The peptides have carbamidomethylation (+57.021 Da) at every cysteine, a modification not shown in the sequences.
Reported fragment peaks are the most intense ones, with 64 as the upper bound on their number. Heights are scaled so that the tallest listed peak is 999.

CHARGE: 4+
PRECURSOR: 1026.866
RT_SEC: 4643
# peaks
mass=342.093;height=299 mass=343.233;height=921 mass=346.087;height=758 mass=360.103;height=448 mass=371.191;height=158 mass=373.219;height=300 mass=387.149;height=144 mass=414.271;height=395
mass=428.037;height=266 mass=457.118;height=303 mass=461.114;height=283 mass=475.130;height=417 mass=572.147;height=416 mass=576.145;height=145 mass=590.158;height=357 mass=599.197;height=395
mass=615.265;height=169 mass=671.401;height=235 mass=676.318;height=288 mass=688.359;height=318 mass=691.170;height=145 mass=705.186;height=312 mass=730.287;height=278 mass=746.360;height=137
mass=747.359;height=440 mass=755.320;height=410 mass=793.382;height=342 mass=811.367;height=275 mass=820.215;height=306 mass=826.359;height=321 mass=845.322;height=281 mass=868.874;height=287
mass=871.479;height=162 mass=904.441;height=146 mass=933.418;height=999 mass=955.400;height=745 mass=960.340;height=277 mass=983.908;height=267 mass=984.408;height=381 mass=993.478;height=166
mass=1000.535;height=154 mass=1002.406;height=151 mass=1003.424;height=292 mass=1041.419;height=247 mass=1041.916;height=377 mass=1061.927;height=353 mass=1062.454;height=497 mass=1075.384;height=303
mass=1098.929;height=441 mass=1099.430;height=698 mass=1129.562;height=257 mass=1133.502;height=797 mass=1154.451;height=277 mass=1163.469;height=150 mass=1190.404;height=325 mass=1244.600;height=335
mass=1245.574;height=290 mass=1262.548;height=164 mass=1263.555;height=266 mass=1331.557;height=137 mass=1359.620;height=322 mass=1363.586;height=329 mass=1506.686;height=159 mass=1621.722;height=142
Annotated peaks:
343.233 → y3
414.271 → y4
671.401 → y6
871.479 → y8
1000.535 → y9
1129.562 → y10
1244.600 → y11
1359.620 → y12
1506.686 → y13
1621.722 → y14
811.367 → y14^2
868.874 → y15^2
983.908 → y17^2
1041.419 → y18^2
1098.929 → y19^2
1163.469 → y20^2
371.191 → b4
615.265 → b6
730.287 → b7
845.322 → b8
960.340 → b9
1075.384 → b10
1190.404 → b11
1154.451 → y20-H2O^2
342.093 → internal-DED-H2O
346.087 → internal-DDD
360.103 → internal-DED
387.149 → internal-AADE
461.114 → internal-DDDD
475.130 → internal-DEDD
984.408 → y17^2 M+1
1041.916 → y18^2 M+1
1099.430 → y19^2 M+1
Match: LAADEDDDDDDEDDDDEDDDDDDFDDEEAEEKAPVK, 0.99
Mods: none | Chemical formula: C160H226N38O89 | Calculated mass: 4103.4327 Da | Explained intensity: 50% | Bonds covered: 22 of 35 | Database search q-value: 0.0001

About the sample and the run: Species listed for the study: Macaca mulatta and Rattus norvegicus. Sample details: material: dorsolateral prefrontal cortex; time: 7 years of age; age group: young; extract: heat-stable fraction, TiO2 phosphopeptide enrichment. The protease here was trypsin. Instrument: Q Exactive.